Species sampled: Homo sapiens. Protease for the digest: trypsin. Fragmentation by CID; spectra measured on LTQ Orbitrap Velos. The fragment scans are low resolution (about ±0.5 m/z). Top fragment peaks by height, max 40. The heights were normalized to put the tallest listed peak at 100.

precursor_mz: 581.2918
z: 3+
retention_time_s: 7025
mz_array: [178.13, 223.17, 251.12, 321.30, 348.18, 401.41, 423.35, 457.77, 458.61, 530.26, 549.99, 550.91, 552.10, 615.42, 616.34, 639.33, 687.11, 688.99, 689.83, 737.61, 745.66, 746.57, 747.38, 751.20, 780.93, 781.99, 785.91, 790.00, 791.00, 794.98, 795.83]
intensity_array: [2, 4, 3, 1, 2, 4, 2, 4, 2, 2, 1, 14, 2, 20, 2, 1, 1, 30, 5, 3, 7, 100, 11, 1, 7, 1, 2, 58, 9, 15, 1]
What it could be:
#1 YSDFEWLR[+6.0201]SELER[+6.0201] (high)
Molecular formula: C66[13C]12H112N20O25; Calculated monoisotopic mass: 1740.8510 Da; Precursor mass error: +1.5 ppm; Explained intensity: 79%; Cleavages seen: 7 of 12
Annotated peaks:
y11(2+): 746.57
y12(2+): 790.00
y10(2+): 688.99
y9(2+): 615.42
y8(2+): 550.91
y12-H2O(2+): 780.93
a2: 223.17
y7(2+): 457.77
y6(2+): 401.41
y11-H2O(2+): 737.61
b2: 251.12
b3-H2O: 348.18